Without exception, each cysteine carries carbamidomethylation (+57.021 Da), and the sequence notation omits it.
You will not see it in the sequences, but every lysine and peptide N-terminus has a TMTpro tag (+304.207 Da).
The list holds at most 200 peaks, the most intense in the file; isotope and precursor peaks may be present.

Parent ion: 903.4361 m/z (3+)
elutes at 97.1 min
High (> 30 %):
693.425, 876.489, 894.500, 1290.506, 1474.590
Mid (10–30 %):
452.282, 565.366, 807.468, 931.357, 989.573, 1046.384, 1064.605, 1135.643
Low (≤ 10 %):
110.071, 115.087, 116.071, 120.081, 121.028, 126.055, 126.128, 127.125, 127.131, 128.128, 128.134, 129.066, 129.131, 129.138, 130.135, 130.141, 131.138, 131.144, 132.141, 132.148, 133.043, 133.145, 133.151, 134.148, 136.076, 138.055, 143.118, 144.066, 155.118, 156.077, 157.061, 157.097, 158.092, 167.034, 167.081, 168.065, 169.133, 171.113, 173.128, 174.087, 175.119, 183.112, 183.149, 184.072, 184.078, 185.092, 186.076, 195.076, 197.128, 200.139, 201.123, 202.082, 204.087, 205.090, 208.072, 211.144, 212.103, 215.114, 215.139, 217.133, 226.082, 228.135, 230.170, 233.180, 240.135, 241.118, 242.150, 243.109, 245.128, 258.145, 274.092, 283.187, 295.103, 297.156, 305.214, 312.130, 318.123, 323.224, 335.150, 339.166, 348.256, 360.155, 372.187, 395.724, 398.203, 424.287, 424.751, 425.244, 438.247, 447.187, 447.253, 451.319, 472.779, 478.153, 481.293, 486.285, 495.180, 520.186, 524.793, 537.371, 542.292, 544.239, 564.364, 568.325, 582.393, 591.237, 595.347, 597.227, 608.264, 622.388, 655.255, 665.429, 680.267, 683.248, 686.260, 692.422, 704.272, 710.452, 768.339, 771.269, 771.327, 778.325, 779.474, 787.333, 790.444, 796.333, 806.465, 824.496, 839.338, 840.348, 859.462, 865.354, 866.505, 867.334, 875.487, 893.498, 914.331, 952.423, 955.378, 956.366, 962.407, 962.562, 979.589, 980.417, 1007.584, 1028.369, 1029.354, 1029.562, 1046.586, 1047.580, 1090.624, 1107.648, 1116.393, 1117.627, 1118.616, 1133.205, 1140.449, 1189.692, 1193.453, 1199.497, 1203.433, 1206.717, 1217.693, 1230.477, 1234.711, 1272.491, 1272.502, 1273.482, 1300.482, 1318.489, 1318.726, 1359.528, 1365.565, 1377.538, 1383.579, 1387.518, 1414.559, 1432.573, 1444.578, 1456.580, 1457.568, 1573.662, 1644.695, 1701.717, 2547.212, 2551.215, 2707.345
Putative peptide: FLQNSLGAVPSPFDCYLCCR [0.99]
PTMs: only the fixed ones
Intensity explained: 88%
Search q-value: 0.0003
Protein: Cystathionine gamma-lyase (Cth, P18757)
Position in protein: 237-256
Taxon: Rattus norvegicus
Order not fixed by the main ion series: none
Peak labels: 1474.59 (y11) | 894.50 (b5) | 876.49 (b5-H2O) | 693.43 (b3) | 1290.51 (y9) | 1064.61 (b7) | 931.36 (y6) | 807.47 (b4) | 1135.64 (b8) | 565.37 (b2) | 1046.38 (y7) | 989.57 (b6-H2O) | 452.28 (b1) | 1377.54 (y10) | 1193.45 (y8) | 1007.58 (b6) | 1046.59 (b7-H2O) | 1234.71 (b9) | 866.51 (a5) | 771.33 (y5) | 1457.57 (y11-NH3) | 495.18 (y3) | 608.26 (y4) | 157.10 (PS-CO internal) | 217.13 (PF-CO internal) | 360.16 (PFD internal) | 184.07 (NS-H2O internal) | 1107.65 (a8) | 1573.66 (y12) | 1456.58 (y11-H2O) | 127.13 (tag reporter) | 132.15 (tag reporter) | 133.15 (tag reporter) | 133.15 (tag reporter) | 126.13 (tag reporter) | 185.09 (PS internal) | 128.13 (tag reporter) | 1701.72 (y14) | 131.14 (tag reporter) | 131.14 (tag reporter) | 134.15 (tag reporter) | 202.08 (NS internal) | 258.15 (SLG internal) | 129.13 (tag reporter) | 130.14 (tag reporter) | 127.13 (tag reporter) | 132.14 (tag reporter) | 130.14 (tag reporter) | 129.14 (tag reporter) | 128.13 (tag reporter) | 175.12 (y1) | 120.08 (imm(F)) | 242.15 (LQ internal) | 1273.48 (y9-NH3) | 979.59 (a6) | 372.19 (NSLG internal) | 245.13 (PF internal) | 544.24 (PSPFD internal) | 335.15 (y2) | 243.11 (QN internal) | 129.07 (GA internal) | 167.08 (PS-H2O internal) | 171.11 (LG internal) | 796.33 (PFDCYL internal) | 1206.72 (a9) | 424.29 (a1) | 665.43 (a3) | 1118.62 (b8-NH3) | 201.12 (SL internal) | 478.15 (y3-NH3) | 305.21 (intact tag) | 174.09 (NS-CO internal) | 683.25 (PFDCY internal) | 520.19 (PFDC internal) | 914.33 (y6-NH3) | 173.13 (SL-CO internal) | 1047.58 (b7-H2O iso1) | 447.19 (SPFD internal) | 704.27 (PSPFDC internal) | 143.12 (LG-CO internal) | 136.08 (imm(Y)) | 1359.53 (y10-H2O) | 779.47 (a4) | 1644.70 (y13) | 591.24 (y4-NH3) | 537.37 (a2) | 318.12 (y2-NH3) | 1029.35 (y7-NH3) | 133.04 (imm(C(cam))) | 197.13 (VP internal) | 1272.49 (y9-H2O) | 790.44 (b4-NH3) | 169.13 (VP-CO internal) | 240.14 (SLG-H2O internal) | 680.27 (y10-H2O^2) | 1117.63 (b8-H2O) | 183.11 (SL-H2O internal) | 597.23 (y8^2) | 787.33 (y12^2) | 158.09 (y1-NH3) | 228.14 (GAV internal) | 1217.69 (b9-NH3) | 778.33 (y12-H2O^2) | 215.11 (QN-CO internal) | 1028.37 (y7-H2O)

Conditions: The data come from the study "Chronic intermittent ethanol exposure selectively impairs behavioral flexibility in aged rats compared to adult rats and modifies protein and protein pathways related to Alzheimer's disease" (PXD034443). Species of origin: Rattus norvegicus. The digesting enzyme was trypsin. Note that the instrument was Q Exactive HF.